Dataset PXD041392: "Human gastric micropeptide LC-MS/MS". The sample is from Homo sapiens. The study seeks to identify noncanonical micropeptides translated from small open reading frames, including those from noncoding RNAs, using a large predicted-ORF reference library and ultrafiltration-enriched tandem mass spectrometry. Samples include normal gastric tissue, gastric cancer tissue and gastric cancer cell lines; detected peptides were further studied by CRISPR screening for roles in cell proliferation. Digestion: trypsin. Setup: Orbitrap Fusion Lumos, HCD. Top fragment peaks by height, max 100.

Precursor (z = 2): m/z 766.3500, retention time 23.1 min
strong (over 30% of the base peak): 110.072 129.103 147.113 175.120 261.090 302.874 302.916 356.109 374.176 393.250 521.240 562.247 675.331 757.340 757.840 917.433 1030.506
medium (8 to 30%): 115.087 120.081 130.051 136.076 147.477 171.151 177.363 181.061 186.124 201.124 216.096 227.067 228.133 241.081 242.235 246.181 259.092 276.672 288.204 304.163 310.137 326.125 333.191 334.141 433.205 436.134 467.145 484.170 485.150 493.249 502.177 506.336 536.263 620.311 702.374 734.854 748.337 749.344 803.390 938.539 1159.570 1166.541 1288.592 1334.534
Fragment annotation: y1 +R (175.120); y2 +E (304.163); y3 +E (433.205); y4 +E (562.247); y5 +I (675.331); y6 +Q (803.390); y7 +N (917.433); y8 +I (1030.506); y9 +E (1159.570); y10 +E (1288.592); b4 (502.177); b2-NH3 (227.067); b3-NH3 (356.109); b4-H2O (484.170); b4-NH3 (485.150); a2 (216.096); prec-H2O 2+ (757.340); prec-NH3 2+ (757.840)
Potential peptides: {"QDEEINQIEEER": "99%"}
PTMs: none
Chemical formula: C61H98N18O28
Theoretical neutral mass: 1530.6798 Da
Intensity explained: 36%
Bond coverage: 10 of 11
Protein: SH2 domain-containing protein 4A (SH2D4A, Q9H788)
Location: 207-218
Taxon: Homo sapiens
Order not fixed by the main ion series: Q1-D2